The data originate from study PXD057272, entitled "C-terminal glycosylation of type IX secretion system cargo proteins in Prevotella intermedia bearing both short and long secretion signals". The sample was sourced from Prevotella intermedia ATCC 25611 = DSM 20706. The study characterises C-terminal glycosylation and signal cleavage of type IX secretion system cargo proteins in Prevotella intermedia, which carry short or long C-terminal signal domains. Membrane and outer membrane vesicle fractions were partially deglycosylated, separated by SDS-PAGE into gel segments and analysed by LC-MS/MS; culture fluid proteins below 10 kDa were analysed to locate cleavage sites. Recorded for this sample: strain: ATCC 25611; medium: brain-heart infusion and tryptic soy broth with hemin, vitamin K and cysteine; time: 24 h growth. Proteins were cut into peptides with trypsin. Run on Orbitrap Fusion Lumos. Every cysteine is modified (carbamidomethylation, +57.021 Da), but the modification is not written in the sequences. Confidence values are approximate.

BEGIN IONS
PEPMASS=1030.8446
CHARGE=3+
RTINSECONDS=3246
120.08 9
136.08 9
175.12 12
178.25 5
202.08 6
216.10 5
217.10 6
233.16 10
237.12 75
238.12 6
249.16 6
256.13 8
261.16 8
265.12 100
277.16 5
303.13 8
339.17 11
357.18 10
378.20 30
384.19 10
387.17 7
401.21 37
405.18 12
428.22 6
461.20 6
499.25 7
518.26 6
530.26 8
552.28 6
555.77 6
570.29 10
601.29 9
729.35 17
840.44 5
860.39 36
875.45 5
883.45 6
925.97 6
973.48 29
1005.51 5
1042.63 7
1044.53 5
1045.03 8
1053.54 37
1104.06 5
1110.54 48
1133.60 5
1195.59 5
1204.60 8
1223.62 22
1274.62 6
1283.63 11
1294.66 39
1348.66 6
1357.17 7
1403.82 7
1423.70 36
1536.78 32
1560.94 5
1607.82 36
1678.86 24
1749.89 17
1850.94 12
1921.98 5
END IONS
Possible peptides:
1. TYIFSASNTPSATAAALEALHIMQAEPER	99%
Mods: none
Chemical formula: C135H212N36O45S
Explained intensity: 89%
Backbone bonds with an ion: 23 of 28
Stretches of unproven order: T1-Y2, S5-A6, S7-N8, P10-S11, P27-E28
Matched peaks: 120.08: imm(F) | 136.08: imm(Y) | 175.12: y1 | 202.08: int. SN | 216.10: int. NT | 233.16: int. IF-CO | 237.12: a2 | 238.12: int. PSA-H2O | 249.16: int. YI-CO | 256.13: int. PSA | 261.16: int. IF | 265.12: b2 | 277.16: int. YI | 303.13: int. SNT | 357.18: int. TPSA | 378.20: b3 | 384.19: y3-NH3 | 401.21: y3 | 428.22: int. PSATA | 499.25: int. PSATAA | 530.26: y4 | 555.77: y9++ | 601.29: y5 | 729.35: y6 | 860.39: y7 | 875.45: y16++ | 925.97: y17++ | 973.48: y8 | 1044.53: y20-H2O++ | 1045.03: y20-NH3++ | 1053.54: y20++ | 1104.06: y21++ | 1110.54: y9 | 1195.59: y23-H2O++ | 1204.60: y23++ | 1223.62: y10 | 1274.62: y25-H2O++ | 1283.63: y25++ | 1294.66: y11 | 1348.66: y26-NH3++ | 1357.17: y26++ | 1423.70: y12 | 1536.78: y13 | 1607.82: y14 | 1678.86: y15 | 1749.89: y16 | 1850.94: y17 | 1921.98: y18